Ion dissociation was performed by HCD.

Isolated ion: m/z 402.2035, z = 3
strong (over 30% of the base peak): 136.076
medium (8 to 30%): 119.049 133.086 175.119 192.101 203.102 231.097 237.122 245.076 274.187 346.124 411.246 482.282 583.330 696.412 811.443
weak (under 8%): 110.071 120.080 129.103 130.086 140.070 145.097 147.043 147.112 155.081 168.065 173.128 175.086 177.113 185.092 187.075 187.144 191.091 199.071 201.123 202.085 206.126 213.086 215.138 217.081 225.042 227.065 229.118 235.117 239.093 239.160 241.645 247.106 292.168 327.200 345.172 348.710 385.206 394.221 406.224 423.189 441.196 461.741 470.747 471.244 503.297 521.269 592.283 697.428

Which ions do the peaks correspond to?
110.071 H immonium, 136.076 Y immonium, 175.119 y1, 187.144 internal LT-CO, 201.123 internal DL-CO, 203.102 internal TE-CO, 206.126 y3++, 213.086 internal TE-H2O, 215.138 internal LT, 217.081 internal ED-CO, 227.065 internal ED-H2O, 229.118 internal DL, 231.097 internal TE, 237.122 a2, 241.645 y4++, 245.076 internal ED, 247.106 b2-H2O, 274.187 y2, 292.168 y5++, 346.124 internal TED, 348.710 y6++, 394.221 y3-NH3, 406.224 y7++, 411.246 y3, 461.741 y8-H2O++, 470.747 y8++, 482.282 y4, 521.269 y9++, 583.330 y5, 696.412 y6, 811.443 y7

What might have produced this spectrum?
YTEDLTAHVR
Probability: 99%
Other contenders: none close

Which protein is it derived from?
Polypeptide N-acetylgalactosaminyltransferase 18 (GALNT18, Q6P9A2), residues 390 to 399.

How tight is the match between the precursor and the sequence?
We calculate m/z 402.2034, so the error is +0.2 ppm.